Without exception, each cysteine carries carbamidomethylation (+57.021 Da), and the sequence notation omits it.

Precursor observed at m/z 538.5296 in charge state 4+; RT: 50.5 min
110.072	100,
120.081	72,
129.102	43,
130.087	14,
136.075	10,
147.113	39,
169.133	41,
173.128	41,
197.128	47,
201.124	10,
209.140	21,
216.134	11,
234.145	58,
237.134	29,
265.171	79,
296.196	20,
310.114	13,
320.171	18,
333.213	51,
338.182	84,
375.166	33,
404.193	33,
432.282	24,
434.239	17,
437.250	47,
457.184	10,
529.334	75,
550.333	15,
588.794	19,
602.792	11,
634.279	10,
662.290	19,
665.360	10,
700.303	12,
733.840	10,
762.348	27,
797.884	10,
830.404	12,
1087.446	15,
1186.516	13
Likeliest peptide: SLHVLDTFD[Dehydrated]GHFDGVPVVSK
Match confidence: low
Next best: SLHVLDT[Dehydrated]FDGHFDGVPVVSK, very low; SLHVLDTFDGHFD[Dehydrated]GVPVVSK, very low
Measured neutral mass: 2150.089 Da
Peak identities, assuming the first: 110.072 -> imm(H); 120.081 -> imm(F); 129.102 -> y1-H2O+; 130.087 -> y1-NH3+; 147.113 -> y1+; 169.133 -> int. VP-CO; 173.128 -> a2+; 197.128 -> int. VP; 201.124 -> b2+; 209.140 -> int. HV-CO; 216.134 -> y2-H2O+; 234.145 -> y2+; 237.134 -> int. HV; 265.171 -> y5++; 296.196 -> int. VPV; 320.171 -> b3-H2O+; 333.213 -> y3+; 338.182 -> b3+; 432.282 -> y4+; 437.250 -> b4+; 457.184 -> int. GHFD; 529.334 -> y5+; 550.333 -> b5+; 602.792 -> b11++; 665.360 -> b6+; 733.840 -> b13++; 762.348 -> b14++

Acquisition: Proteolysis: trypsin. Note that the instrument was Q Exactive HF-X.